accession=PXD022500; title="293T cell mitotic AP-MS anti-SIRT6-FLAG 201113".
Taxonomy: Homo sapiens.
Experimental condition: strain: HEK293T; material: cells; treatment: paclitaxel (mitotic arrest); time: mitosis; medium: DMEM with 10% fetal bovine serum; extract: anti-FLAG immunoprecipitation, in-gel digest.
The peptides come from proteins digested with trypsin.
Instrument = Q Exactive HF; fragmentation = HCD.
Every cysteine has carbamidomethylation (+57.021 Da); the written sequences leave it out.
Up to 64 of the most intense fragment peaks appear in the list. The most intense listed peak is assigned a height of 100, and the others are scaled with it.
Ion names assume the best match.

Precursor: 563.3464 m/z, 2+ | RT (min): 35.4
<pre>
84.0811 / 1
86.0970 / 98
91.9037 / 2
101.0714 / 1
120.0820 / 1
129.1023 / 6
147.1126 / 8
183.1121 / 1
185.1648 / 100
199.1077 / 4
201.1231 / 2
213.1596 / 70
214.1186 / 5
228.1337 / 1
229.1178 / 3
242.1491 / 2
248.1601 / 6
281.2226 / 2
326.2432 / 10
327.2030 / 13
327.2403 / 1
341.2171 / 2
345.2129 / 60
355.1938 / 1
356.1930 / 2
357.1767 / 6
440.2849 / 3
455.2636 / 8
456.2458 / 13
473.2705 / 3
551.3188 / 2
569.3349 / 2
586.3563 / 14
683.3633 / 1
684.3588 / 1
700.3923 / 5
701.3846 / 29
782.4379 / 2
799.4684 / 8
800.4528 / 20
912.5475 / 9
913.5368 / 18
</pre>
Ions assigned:
m/z 147.11: y1 +K
m/z 248.16: y2 +T
m/z 345.21: y3 +P
m/z 473.27: y4 +Q
m/z 586.36: y5 +L
m/z 701.38: y6 +N[+0.9840]
m/z 800.45: y7 +V
m/z 913.54: y8 +I
m/z 213.16: b2 +LV
m/z 326.24: b3 +I
m/z 129.10: y1-H2O
m/z 327.20: y3-H2O
m/z 455.26: y4-H2O
m/z 456.25: y4-NH3
m/z 569.33: y5-NH3
m/z 684.36: y6-NH3
m/z 782.44: y7-H2O
m/z 185.16: a2
m/z 199.11: PT internal
m/z 201.12: N[+0.9840]L-CO internal
m/z 229.12: N[+0.9840]L internal
m/z 242.15: LQ internal
m/z 357.18: N[+0.9840]LQ internal
m/z 84.08: immonium K-NH3
m/z 86.10: immonium L/I
m/z 101.07: immonium Q
Putative peptide: LVIVN[+0.9840]LQPTK
ID confidence: 99%
Other contenders: nothing close
Modified residues: deamidation on N5
Theoretical neutral mass: 1124.6805 Da
Share of listed intensity explained: 91%
Bond coverage: 8 of 9
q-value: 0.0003
Organism: Homo sapiens
Measured neutral mass: 1124.678 Da
Residues whose order the peaks leave open: L1-V2